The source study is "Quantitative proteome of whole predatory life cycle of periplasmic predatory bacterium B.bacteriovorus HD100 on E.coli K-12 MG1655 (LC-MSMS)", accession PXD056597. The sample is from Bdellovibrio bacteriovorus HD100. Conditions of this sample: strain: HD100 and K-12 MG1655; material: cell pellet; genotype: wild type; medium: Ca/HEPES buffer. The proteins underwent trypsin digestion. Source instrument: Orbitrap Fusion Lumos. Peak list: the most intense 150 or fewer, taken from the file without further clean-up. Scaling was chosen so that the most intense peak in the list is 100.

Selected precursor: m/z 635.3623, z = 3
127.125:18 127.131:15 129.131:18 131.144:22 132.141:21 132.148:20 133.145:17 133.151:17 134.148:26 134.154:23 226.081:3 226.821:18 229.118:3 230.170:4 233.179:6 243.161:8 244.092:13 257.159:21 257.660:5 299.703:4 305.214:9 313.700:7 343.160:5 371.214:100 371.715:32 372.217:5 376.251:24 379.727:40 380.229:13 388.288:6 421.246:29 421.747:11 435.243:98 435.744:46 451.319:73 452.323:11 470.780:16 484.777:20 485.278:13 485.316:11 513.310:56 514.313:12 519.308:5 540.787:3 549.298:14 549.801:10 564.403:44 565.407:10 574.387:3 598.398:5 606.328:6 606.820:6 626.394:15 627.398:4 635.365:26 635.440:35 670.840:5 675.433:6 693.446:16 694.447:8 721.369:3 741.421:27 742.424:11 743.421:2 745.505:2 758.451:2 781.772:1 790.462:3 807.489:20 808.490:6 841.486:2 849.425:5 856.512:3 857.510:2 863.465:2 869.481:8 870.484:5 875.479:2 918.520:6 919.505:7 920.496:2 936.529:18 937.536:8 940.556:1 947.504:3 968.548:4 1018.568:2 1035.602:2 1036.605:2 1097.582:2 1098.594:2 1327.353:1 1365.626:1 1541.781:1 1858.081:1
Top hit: [TMTpro]-AHIDQVENELK[TMTpro], firm, 99%
Mods: a TMTpro tag on the N-terminus and a TMTpro tag on K11 | Formula: C71[13C]14H140N18[15N]4O26 | Monoisotopic mass: 1903.0660 Da | Precursor error: -0.5 ppm | Cleavages seen: 10 of 10 | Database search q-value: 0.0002 | Protein's organism: Bdellovibrio bacteriovorus | Order not shown by the fragments: none
Assignments: 451.319 [y1], 564.403 [y2], 693.446 [y3], 807.489 [y4], 936.529 [y5], 1035.602 [y6], 376.251 [b1], 513.310 [b2], 257.159 [b2^2], 626.394 [b3], 313.700 [b3^2], 741.421 [b4], 371.214 [b4^2], 869.481 [b5], 435.243 [b5^2], 968.548 [b6], 484.777 [b6^2], 1097.582 [b7], 549.298 [b7^2], 670.840 [b9^2], 675.433 [y3-18], 790.462 [y4-17], 918.520 [y5-18], 919.505 [y5-17], 1018.568 [y6-17], 540.787 [b7-17^2], 485.316 [a2], 598.398 [a3], 841.486 [a5], 940.556 [a6], 635.365 [precursor^3], 229.118 [int. ID], 244.092 [int. DQ], 343.160 [int. DQV], 305.214 [tag ion], 127.125 [tag reporter], 127.131 [tag reporter], 129.131 [tag reporter], 131.144 [tag reporter], 132.141 [tag reporter], 132.148 [tag reporter], 133.145 [tag reporter], 133.151 [tag reporter], 134.148 [tag reporter], 134.154 [tag reporter], 257.660 [b2^2 M+1], 371.715 [b4^2 M+1], 372.217 [b4^2 M+2], 435.744 [b5^2 M+1], 452.323 [y1 M+1], 485.278 [b6^2 M+1], 514.313 [b2 M+1], 549.801 [b7^2 M+1], 565.407 [y2 M+1], 627.398 [b3 M+1], 694.447 [y3 M+1], 742.424 [b4 M+1], 743.421 [b4 M+2], 808.490 [y4 M+1], 870.484 [b5 M+1], 937.536 [y5 M+1], 1036.605 [y6 M+1], 1098.594 [b7 M+1]